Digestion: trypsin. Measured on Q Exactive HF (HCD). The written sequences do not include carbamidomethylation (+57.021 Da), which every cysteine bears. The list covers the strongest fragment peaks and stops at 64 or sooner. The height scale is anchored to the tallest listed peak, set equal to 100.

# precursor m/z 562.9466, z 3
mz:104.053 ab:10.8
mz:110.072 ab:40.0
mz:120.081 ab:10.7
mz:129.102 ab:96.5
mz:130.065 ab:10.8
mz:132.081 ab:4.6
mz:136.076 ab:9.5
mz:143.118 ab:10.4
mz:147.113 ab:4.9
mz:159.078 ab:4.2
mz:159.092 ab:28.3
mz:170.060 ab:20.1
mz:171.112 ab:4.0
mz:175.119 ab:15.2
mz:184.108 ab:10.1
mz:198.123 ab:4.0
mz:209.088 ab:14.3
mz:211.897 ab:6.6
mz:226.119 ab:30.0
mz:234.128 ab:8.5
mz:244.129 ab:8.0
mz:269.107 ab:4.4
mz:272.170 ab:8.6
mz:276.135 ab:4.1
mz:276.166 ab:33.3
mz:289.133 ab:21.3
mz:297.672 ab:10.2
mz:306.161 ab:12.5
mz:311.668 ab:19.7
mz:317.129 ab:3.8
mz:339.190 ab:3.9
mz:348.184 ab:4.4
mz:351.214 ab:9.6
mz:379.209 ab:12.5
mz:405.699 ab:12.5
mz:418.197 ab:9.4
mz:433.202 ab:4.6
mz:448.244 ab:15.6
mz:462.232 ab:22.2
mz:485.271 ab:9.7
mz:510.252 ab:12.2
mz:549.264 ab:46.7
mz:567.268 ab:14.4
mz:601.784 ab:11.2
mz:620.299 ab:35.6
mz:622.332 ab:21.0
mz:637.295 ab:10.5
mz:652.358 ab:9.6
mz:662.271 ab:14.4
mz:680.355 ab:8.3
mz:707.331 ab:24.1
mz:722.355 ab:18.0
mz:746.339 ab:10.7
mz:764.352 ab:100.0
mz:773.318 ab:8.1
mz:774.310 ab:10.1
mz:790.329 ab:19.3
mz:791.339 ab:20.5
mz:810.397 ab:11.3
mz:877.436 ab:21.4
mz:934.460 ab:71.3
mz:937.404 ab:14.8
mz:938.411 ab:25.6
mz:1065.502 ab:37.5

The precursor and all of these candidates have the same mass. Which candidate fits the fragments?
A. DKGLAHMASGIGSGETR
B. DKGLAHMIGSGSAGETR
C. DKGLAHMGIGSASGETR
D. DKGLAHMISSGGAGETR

C: DKGLAHMGIGSASGETR. The b and y ion matches total 13 for A, 14 for B, 19 for C and 13 for D.

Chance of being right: 0.98
Peak labels: y1 at 175.12; y2 at 276.17; y4 at 462.23; y5 at 549.26; y6 at 620.30; y7 at 707.33; y8 at 764.35; y9 at 877.44; y10 at 934.46; y11 at 1065.50; y12++ at 601.78; y13++ at 637.30; y15++ at 722.36; b2 at 244.13; b5 at 485.27; b6 at 622.33; b6++ at 311.67; b8 at 810.40; b8++ at 405.70; y8-H2O at 746.34; b2-H2O at 226.12; internal GL-CO at 143.12; internal SA at 159.08; internal GL at 171.11; internal HM at 269.11; internal GLAH at 379.21; imm. M at 104.05; imm. H at 110.07